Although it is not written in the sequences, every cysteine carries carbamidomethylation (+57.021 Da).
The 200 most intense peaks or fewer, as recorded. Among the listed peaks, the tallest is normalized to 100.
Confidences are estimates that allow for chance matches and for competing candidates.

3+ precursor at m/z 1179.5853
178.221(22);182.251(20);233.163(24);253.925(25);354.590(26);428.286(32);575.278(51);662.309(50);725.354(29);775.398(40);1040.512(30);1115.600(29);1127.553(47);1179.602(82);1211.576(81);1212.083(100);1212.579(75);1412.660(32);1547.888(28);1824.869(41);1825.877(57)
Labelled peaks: 575.278: y5, 662.309: y6, 1040.512: y9, 1824.869: y17, 1211.576: y24^2, 775.398: b7, 1115.600: b10, 233.163: a2, 1212.083: y24^2 M+1, 1212.579: y24^2 M+2, 1825.877: y17 M+1
Leading candidate: LFLGDQTINLPTSGPGTPDSIEGVSQHLSPESSR
Confidence in the match: 0.60
Observed mass: 3535.734 Da

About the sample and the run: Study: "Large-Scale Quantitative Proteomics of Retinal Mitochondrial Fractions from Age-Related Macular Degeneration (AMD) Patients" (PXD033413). Sample source (organism): Homo sapiens. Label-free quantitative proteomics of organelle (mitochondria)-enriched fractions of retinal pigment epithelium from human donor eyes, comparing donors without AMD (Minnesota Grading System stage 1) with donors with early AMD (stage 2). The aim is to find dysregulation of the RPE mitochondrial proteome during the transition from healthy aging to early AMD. Recorded for this sample: material: retinal pigment epithelium, organelle-enriched fraction; clinical group: early AMD (Minnesota Grading System stage 2). Protease: trypsin. Mass spectrometer used: Orbitrap Fusion Lumos.